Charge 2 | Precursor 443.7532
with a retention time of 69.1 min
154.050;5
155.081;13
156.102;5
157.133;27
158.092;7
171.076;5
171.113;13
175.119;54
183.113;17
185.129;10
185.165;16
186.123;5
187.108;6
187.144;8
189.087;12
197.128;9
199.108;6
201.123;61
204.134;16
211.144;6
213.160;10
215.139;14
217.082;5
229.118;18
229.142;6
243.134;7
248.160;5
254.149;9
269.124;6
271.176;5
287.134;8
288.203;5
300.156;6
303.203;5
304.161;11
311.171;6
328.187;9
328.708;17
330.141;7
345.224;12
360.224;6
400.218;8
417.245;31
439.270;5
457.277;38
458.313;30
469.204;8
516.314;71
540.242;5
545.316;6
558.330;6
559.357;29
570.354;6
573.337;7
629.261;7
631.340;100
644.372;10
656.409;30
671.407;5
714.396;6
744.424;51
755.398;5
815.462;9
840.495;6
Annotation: 158.092 y1-NH3 | 175.119 y1 | 287.134 y2-NH3 | 300.156 int(ALD) | 304.161 y2 | 328.187 int(LDV) | 400.218 y3-NH3 | 417.245 y3 | 516.314 y4 | 631.340 y5 | 744.424 y6 | 815.462 y7
Interpretation: AALDVLER
Estimated probability: 99%
Modified residues: none | Molecular formula: C38H67N11O13 | Calculated monoisotopic mass: 885.4920 Da | Explained intensity: 38% | Cleavages seen: 7 of 7 | Protein match: Peptidase, M48 family (SPO2590, Q5LQA3) | Location: 361-368 | Measured neutral mass: 885.492 Da | Residues the ladder does not order: none

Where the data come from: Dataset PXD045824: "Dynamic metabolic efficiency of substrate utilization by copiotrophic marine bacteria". The study covers Alteromonas macleodii and Ruegeria pomeroyi DSS-3. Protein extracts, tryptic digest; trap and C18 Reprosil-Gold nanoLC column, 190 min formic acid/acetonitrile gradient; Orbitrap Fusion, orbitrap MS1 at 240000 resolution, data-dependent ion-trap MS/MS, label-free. Conditions of this sample: strain: DSS-3; material: cells; medium: glucose + acetate. Protein cleavage by trypsin. Note that the instrument was Orbitrap Fusion.